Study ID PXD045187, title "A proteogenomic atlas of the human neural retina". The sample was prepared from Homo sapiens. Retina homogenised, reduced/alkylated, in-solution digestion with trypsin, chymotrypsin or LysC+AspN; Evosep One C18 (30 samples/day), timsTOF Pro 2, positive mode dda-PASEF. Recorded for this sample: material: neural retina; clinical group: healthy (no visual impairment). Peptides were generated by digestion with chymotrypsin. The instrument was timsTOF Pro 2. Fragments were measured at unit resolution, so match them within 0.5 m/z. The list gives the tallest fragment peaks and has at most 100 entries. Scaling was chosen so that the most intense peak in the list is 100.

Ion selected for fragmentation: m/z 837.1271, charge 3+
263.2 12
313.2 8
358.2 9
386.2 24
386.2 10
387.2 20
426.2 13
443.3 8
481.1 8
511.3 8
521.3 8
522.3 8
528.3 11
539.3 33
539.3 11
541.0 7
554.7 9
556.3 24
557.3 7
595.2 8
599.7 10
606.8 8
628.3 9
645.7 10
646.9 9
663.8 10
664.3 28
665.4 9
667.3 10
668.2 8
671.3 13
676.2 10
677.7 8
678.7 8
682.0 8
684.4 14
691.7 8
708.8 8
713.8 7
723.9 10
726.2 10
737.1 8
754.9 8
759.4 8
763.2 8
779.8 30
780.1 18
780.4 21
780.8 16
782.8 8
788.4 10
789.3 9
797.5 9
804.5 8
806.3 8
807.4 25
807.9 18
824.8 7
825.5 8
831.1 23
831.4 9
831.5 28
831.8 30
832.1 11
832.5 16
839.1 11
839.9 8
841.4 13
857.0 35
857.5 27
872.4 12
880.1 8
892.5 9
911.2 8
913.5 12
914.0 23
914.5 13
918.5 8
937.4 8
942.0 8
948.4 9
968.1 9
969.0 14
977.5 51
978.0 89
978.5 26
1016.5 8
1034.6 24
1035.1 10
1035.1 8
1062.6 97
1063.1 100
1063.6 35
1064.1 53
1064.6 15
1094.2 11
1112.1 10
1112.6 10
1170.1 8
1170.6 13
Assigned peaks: y9 (1112.6), y11++ +LT (663.8), y14++ +GDD (807.4), y16++ +IV (913.5), y17++ +Q (978.0), y19++ +GI (1063.1), y20++ +V (1112.1), b4 (386.2), b5 +G (443.3), b6 +I (556.3), b7 +Q (684.4), b8 +I (797.5), b5-NH3 (426.2), b8-NH3 or y6-H2O (780.4), parent-H2O+++ (831.5), b6 isotope (557.3)
Peptide matches:
  TANVGIQIVGDDLTVTNPKRIER | 0.90
Calculated mass: 2508.3660 Da
Precursor mass error: -2.6 ppm
Matched intensity: 25%
Bond coverage: 9 of 22
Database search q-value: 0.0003
Peptide ends: one end was not made by the enzyme
Order taken from the database: T1-N3, G10-D12, L13-T14, V15-R23